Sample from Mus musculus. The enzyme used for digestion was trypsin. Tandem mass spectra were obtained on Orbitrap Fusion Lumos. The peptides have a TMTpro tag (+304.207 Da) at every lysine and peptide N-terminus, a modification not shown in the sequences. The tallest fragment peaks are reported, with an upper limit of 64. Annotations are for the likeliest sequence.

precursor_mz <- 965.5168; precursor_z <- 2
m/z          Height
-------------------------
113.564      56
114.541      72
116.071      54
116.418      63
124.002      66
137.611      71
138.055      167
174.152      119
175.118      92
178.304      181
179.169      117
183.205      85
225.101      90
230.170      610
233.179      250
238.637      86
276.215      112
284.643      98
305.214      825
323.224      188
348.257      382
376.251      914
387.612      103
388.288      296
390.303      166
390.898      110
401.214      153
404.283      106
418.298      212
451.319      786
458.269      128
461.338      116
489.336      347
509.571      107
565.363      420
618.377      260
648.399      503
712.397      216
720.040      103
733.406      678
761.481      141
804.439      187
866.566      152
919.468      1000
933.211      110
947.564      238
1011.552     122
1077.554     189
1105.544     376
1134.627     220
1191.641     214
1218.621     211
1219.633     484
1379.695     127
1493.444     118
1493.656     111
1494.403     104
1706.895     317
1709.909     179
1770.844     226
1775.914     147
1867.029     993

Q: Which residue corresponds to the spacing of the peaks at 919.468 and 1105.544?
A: A difference of 186.076 is observed; it matches tryptophan (W), residue mass 186.079.

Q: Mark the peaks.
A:
* 451.319 = y1 +K
* 565.363 = y2 +N
* 712.397 = y3 +M[+15.9949]
* 1011.552 = y5 +WI
* 376.251 = b1 +A
* 489.336 = b2 +I
* 618.377 = b3 +E
* 733.406 = b4 +D
* 804.439 = b5 +A
* 919.468 = b6 +D
* 1105.544 = b7 +W
* 1218.621 = b8 +I
* 648.399 = y3-CH4SO
* 761.481 = y4-CH4SO
* 947.564 = y5-CH4SO
* 348.257 = a1
* 461.338 = a2
* 1077.554 = a7
* 305.214 = tag ion

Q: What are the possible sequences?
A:
1) AIEDADWIM[+15.9949]NK [secure, 99%]

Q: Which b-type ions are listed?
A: b1, b2, b3, b4, b5, b6, b7 and b8.

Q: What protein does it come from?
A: LYR motif-containing protein 9 (Lyrm9, Q3UN90), residues 63 to 73.